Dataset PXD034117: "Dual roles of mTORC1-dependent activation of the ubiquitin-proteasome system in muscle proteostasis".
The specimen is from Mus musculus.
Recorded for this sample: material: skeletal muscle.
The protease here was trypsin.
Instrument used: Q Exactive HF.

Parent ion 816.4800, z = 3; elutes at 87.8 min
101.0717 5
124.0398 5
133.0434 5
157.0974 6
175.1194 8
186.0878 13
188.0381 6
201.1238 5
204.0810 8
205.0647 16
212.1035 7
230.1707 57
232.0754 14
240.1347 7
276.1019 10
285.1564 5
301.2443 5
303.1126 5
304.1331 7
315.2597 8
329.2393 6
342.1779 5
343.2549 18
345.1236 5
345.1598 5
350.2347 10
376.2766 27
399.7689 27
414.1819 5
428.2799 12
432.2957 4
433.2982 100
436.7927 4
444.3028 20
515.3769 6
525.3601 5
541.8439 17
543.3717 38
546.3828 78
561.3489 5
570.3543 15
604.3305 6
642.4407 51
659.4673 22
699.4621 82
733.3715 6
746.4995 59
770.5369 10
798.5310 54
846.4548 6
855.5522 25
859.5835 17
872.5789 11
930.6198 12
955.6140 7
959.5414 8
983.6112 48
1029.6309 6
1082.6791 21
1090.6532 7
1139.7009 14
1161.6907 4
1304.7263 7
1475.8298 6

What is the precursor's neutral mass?
2446.418 Da, i.e. (m/z − 1.00728) × 3.

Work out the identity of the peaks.
376.2766 y1, 433.2982 y2, 546.3828 y3, 659.4673 y4, 746.4995 y5, 859.5835 y6, 930.6198 y7, 1090.6532 y8, 1161.6907 y9, 343.2549 b1, 444.3028 b2, 543.3717 b3, 642.4407 b4, 699.4621 b5, 798.5310 b6, 855.5522 b7, 983.6112 b8, 1082.6791 b9, 1139.7009 b10, 525.3601 b3-18, 315.2597 a1, 515.3769 a3, 770.5369 a6, 955.6140 a8, 157.0974 internal-VG, 186.0878 internal-GQ, 201.1238 internal-TV, 204.0810 internal-AC[+57.0215]-28, 205.0647 internal-GM[+15.9949], 232.0754 internal-AC[+57.0215], 276.1019 internal-GM[+15.9949]A, 285.1564 internal-VGQ, 303.1126 internal-AC[+57.0215]A, 304.1331 internal-VGM[+15.9949], 342.1779 internal-GVGQ, 345.1598 internal-C[+57.0215]AI, 101.0717 Imm-Q, 133.0434 Imm-C(cam), 230.1707 tag ion

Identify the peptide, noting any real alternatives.
[+229.1629]-ITVVGVGQVGM[+15.9949]AC[+57.0215]AISILGK[+229.1629] - very high

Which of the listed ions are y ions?
y1, y2, y3, y4, y5, y6, y7, y8 and y9.